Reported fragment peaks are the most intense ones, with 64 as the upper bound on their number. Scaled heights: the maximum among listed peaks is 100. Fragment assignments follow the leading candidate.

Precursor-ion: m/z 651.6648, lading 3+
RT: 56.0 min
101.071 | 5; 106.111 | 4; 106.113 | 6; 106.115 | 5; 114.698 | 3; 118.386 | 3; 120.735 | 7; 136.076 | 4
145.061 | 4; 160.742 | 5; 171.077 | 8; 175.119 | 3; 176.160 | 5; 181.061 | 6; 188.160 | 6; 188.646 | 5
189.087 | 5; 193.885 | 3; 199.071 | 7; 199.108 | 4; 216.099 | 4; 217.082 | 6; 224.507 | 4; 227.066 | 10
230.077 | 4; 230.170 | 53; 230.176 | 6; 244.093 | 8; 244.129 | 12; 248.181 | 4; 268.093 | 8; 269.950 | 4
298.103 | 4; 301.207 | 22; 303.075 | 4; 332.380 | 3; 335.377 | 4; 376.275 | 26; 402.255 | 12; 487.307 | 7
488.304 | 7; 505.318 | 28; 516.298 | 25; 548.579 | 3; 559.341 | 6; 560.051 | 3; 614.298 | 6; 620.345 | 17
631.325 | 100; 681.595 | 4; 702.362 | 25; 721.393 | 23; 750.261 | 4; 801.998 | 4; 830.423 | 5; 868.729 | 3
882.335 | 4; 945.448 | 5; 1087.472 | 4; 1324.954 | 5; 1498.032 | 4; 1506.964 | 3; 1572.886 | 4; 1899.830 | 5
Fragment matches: 376.275 -> y1 +K(+229.16) | 505.318 -> y2 +E | 620.345 -> y3 +D | 721.393 -> y4 +T | 301.207 -> b1 +(+229.16)-A | 402.255 -> b2 +T | 516.298 -> b3 +N | 631.325 -> b4 +D | 702.362 -> b5 +A | 830.423 -> b6 +Q | 945.448 -> b7 +D | 487.307 -> y2-H2O | 614.298 -> b4-NH3 | 488.304 -> a3 | 171.077 -> int. TS-H2O | 189.087 -> int. TS | 199.071 -> int. DT-H2O | 216.099 -> int. TN | 217.082 -> int. DT | 230.077 -> int. ND | 244.093 -> int. QD | 101.071 -> imm(Q) | 230.170 -> cleaved tag
Sequence: (+229.16)-ATNDAQDTSVTDEK(+229.16), near certain
Molecular formula: C74[13C]8H135N19[15N]2O33
Precursor neutral mass: 1951.973 Da

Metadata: Sample from Drosophila melanogaster. The sample: material: whole embryos; time: 3-5 h after egg laying (post-MZT); extract: iPOND streptavidin pull-down of EdU-labelled nascent chromatin; multiplexed conditions: EdU pulse and thymidine chase replicates. Digestion protease: trypsin. Fragmentation was carried out by HCD.